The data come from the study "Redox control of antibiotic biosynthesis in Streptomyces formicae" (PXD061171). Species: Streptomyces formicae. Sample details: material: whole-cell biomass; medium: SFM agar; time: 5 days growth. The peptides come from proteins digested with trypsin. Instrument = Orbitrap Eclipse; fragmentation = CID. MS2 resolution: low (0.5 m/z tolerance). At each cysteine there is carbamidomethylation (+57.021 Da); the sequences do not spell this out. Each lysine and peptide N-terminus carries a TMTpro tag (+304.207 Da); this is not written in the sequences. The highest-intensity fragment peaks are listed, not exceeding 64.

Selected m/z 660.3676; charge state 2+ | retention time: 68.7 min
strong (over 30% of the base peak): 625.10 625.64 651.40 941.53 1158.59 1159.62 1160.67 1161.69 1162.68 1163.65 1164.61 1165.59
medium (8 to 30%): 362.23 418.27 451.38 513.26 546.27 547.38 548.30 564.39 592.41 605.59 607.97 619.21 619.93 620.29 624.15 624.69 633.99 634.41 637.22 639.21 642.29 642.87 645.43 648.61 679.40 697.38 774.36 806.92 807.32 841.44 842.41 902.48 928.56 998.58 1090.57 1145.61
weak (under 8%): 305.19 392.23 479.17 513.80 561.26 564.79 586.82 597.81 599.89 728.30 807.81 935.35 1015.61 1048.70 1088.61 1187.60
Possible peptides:
1) SSLSYVGFR (almost certain)
Modified residues: only the fixed ones
Calculated mass: 1318.7206 Da
Precursor error: +0.0 ppm
Explained intensity: 20%
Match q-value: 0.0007
Precursor neutral mass: 1318.721 Da
Interpreted peaks:
| m/z | ion |
|---|---|
| 305.19 | y2-17 |
| 362.23 | y3-17 |
| 392.23 | b1 |
| 451.38 | a2 |
| 479.17 | b2 |
| 564.39 | a3 |
| 592.41 | b3 |
| 651.40 | parent-18(2+) |
| 679.40 | b4 |
| 728.30 | y6 |
| 841.44 | y7 |
| 842.41 | b5 |
| 928.56 | y8 |
| 941.53 | b6 |
| 998.58 | b7 |
| 1145.61 | b8 |